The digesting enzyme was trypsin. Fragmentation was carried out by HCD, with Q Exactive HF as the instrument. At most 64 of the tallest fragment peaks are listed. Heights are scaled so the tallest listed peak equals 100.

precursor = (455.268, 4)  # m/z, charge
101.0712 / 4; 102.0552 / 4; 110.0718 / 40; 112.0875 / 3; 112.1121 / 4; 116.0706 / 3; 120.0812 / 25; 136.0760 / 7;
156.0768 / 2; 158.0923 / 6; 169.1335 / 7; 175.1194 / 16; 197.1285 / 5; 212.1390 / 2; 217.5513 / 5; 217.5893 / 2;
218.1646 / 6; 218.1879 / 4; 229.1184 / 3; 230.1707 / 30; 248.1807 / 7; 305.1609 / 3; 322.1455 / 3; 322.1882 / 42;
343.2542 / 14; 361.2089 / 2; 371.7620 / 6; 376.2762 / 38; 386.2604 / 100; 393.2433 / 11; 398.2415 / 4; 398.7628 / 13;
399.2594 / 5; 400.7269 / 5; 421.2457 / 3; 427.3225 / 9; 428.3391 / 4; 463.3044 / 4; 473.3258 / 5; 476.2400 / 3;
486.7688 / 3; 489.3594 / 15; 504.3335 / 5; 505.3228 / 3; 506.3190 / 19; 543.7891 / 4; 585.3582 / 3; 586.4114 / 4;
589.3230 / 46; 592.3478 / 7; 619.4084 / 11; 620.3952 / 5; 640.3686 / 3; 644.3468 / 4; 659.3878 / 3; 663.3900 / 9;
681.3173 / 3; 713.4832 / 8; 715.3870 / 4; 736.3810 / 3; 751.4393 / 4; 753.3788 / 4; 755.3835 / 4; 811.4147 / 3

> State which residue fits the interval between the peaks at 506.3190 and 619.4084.
They sit 113.0894 apart, and that matches leucine or isoleucine (L/I) (residue mass 113.0841).

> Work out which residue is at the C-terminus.
Lysine, i.e. K.

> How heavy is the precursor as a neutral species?
Computed: 1817.043 Da. Method: (m/z − 1.00728) × 4.

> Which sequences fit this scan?
[TMT6plex]-YLILNATHAESK[TMT6plex]
How sure: 98%

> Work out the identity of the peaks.
imm. E (102.0552) | imm. H (110.0718) | imm. Y (136.0760) | whole tag (230.1707) | y1 (376.2762) | y5++ (400.7269) | y2 (463.3044) | y7++ (486.7688) | b2 (506.3190) | y8++ (543.7891) | y3 (592.3478) | b3 (619.4084) | y4 (663.3900)

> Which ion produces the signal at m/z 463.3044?
The ion at m/z 463.3044 is y2, corresponding to the last 2 residues (SK), charge 1+.

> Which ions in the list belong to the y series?
y1, y2, y3, y4, y5, y7 and y8.